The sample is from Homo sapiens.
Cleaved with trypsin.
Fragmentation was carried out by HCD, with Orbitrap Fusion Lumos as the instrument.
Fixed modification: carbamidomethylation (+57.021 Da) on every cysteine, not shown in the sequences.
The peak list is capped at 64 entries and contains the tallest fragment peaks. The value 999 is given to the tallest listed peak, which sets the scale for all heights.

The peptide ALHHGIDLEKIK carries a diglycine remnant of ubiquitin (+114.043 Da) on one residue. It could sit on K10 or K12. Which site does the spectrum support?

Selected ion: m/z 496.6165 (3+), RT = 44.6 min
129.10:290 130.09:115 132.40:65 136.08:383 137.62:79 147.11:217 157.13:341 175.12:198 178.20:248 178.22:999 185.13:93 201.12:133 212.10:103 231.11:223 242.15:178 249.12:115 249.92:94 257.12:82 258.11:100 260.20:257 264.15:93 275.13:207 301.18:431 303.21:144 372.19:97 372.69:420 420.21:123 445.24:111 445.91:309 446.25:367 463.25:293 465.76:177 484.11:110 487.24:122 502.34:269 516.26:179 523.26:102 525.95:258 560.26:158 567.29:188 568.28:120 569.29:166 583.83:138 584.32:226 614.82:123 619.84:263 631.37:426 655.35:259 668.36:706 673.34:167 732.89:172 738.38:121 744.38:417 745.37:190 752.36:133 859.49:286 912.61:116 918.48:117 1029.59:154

When tested against y1 at 147.11, y2 at 260.20 and b10 2+ at 614.82, the placement at K10 holds and the placement at K12 does not. The modification is on K10: ALHHGIDLEK(+114.04)IK.

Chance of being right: 0.99
Identified fragments:
129.10,y1-H2O
130.09,y1-NH3
147.11,y1
157.13,a2
185.13,b2
260.20,y2
372.69,b7 2+
502.34,y3
516.26,b5
583.83,y9 2+
614.82,b10 2+
631.37,y4
744.38,b7
859.49,y6
1029.59,y8